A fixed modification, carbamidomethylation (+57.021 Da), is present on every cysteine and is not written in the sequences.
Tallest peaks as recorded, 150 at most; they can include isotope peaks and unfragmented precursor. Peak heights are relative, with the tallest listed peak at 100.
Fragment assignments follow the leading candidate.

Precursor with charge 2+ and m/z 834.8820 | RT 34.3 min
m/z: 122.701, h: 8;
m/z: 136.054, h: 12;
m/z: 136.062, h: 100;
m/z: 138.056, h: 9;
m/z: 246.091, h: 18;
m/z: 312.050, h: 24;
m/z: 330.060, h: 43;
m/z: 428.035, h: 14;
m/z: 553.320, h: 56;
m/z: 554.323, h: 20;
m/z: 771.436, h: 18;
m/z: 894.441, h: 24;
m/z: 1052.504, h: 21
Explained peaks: 246.09 -> b2 | 553.32 -> y4 | 554.32 -> y4 13C | 894.44 -> y7 | 1052.50 -> y9
Putative IDs:
1) MNFSHGTPEDHQLR (confidence 90%)
PTMs: none
Mass error: +1.2 ppm
Intensity explained: 38%
Precursor neutral mass: 1667.749 Da
Order not fixed by the main ion series: M1-N2, F3-H5, G6-T7, P8-D10, H11-R14

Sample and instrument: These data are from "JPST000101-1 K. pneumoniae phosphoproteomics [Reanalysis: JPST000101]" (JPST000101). This sample is of Klebsiella pneumoniae origin. Experimental condition: extract: phosphopeptide enrichment. enzyme=trypsin. MS instrument: TripleTOF 5600.